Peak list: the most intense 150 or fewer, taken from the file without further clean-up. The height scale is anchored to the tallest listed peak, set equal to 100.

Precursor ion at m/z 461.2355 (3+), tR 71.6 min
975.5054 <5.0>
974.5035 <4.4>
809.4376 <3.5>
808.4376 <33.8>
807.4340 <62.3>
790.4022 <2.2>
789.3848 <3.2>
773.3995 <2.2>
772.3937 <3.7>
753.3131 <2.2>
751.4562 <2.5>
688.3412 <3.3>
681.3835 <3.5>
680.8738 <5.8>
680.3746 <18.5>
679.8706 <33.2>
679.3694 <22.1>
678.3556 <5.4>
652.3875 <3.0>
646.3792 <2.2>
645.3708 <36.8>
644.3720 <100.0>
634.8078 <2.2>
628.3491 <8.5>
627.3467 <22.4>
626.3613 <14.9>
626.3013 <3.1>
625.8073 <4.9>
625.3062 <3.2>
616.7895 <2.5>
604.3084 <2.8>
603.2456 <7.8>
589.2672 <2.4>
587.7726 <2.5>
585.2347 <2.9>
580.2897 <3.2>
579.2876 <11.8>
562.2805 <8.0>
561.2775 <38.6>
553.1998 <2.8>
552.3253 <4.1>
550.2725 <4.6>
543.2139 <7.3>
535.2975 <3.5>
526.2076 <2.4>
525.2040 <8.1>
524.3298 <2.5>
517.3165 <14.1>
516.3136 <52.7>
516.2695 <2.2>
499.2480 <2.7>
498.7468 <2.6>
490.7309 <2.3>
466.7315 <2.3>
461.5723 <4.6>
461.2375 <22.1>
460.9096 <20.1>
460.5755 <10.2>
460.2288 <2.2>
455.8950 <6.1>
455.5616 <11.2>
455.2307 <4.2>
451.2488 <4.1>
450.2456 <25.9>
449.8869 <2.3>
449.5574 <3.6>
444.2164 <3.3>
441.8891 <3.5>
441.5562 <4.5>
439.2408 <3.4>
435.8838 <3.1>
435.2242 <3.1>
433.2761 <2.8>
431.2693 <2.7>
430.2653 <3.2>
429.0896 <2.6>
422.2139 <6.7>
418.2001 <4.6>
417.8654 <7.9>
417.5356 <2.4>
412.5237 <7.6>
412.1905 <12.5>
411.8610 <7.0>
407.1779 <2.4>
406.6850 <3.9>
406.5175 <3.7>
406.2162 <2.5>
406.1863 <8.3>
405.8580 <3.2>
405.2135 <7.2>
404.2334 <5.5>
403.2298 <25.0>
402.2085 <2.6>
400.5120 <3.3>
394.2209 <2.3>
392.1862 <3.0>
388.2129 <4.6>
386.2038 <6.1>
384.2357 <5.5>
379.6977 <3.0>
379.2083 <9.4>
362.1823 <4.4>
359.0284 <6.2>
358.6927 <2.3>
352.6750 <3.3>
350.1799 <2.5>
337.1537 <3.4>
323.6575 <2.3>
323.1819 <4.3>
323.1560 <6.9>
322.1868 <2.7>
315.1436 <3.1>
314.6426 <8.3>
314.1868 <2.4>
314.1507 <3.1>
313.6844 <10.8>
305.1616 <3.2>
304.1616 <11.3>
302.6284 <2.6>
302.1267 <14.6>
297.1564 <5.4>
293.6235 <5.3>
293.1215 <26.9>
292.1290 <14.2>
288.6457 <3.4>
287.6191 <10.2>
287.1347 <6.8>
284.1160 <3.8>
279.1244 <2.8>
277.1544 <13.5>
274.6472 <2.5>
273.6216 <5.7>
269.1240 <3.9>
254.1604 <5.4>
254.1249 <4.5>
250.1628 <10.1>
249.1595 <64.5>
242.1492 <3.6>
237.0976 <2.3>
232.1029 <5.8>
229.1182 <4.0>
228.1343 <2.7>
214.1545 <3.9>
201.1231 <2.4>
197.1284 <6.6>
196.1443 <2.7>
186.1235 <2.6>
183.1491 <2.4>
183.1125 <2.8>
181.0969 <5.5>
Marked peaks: none
Potential peptides: no reliable match
Observed mass: 1380.685 Da

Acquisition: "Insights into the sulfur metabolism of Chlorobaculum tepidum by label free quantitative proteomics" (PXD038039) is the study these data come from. Biological source: Chlorobaculum tepidum TLS. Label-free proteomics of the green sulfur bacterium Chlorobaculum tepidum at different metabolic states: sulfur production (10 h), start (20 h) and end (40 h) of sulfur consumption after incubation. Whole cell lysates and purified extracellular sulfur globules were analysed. The sample: material: whole cell lysate; time: 40 hours post incubation. Digest: trypsin. MS2 fragmentation method: HCD.